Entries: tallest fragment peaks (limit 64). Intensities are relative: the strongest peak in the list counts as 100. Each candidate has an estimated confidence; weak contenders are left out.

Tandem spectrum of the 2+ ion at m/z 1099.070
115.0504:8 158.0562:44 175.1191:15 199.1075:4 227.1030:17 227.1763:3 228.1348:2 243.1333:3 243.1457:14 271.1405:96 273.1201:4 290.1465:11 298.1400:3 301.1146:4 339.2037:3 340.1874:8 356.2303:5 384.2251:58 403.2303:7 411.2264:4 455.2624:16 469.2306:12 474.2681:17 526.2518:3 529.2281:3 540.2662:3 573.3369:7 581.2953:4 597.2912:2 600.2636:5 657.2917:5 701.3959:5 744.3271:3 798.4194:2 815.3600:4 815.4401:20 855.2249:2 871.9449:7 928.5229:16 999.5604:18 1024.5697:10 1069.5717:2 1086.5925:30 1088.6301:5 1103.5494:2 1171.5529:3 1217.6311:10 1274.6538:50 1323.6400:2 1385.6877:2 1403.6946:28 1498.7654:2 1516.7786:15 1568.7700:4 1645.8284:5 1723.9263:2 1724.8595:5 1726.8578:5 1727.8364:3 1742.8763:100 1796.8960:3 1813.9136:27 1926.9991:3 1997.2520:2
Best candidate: no peptide assigned

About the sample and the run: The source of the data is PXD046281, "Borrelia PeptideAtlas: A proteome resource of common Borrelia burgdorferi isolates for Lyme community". Organism of origin: Borreliella burgdorferi.